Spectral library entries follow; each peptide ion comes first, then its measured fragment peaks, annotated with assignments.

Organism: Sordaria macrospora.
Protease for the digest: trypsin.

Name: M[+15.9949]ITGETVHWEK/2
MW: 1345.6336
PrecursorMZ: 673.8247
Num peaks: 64
110.071 4 H immonium
124.112 3
126.447 1
129.102 4 y1-H2O
130.032 4
130.086 4 y1-NH3
136.076 1
141.102 4
147.113 7 y1
148.043 3
159.092 2 W immonium
169.133 29
197.128 9 b2-CH4SO
233.132 100 a2
240.133 1
258.145 4 y2-H2O
261.127 31 b2
276.155 5 y2
298.175 6 b3-CH4SO
316.130 1 int. WE
324.146 6 int. HW
344.163 2 b3-H2O
362.174 12 b3
371.155 1
453.188 3 int. HWE
462.235 16 y3
470.222 2
524.247 6
534.760 2 y9-H2O++
543.763 7 y9++
581.281 3 y4-H2O
597.296 2
599.294 26 y4
605.298 5
607.284 2
619.296 3
625.295 9
632.820 3
633.311 5
641.828 7 precursor-CH4SO++
653.301 1
664.815 2 precursor-H2O++
682.329 2
698.360 5 y5
710.322 4
783.374 2
793.365 3
799.407 13 y6
811.373 12
839.367 4
885.409 1 b8
910.432 2 y7-H2O
928.441 6 y7
940.405 9
958.422 2
967.455 4 y8-H2O
985.470 40 y8
1029.245 1
1068.513 7 y9-H2O
1086.526 89 y9
1096.507 1
1191.567 2
1199.592 6 y10
1209.580 5
Reliability: 0.99